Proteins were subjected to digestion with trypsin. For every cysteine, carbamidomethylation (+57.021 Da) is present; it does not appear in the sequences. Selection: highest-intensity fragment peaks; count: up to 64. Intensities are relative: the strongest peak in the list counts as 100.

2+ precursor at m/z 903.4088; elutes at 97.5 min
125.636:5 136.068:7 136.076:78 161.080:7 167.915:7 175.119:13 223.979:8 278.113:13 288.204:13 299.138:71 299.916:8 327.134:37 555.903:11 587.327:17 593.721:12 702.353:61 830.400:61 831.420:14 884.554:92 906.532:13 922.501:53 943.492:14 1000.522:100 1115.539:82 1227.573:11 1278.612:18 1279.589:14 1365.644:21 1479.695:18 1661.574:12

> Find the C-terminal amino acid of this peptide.
Arginine, i.e. R.

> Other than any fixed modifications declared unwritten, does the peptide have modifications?
No modifications to list.

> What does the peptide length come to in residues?
It has 15 residues.

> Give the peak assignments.
y1 +R	175.119
y2 +I	288.204
y5 +NGQ	587.327
y6 +D	702.353
y7 +Q	830.400
y8 +L	943.492
y9 +G	1000.522
y10 +D	1115.539
y11 +Y	1278.612
y12 +S	1365.644
y13 +N	1479.695
b2 +YY	327.134
a2	299.138
int. YN	278.113
imm(Y)	136.076

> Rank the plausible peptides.
- YYNSYDGLQDNGQIR	99%

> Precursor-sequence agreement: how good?
The error is +0.8 ppm, given a calculated m/z of 903.4081.

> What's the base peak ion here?
The ion observed at m/z 1000.522 is y9. It represents the last 9 residues (GLQDNGQIR), charge 1+.

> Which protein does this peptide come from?
Bifunctional metallophosphatase/5'-nucleotidase (F7218_01840, A0A7K1NYW2, Helicobacter pylori), residues 498 to 512; it is shared, with other genes numbering 1.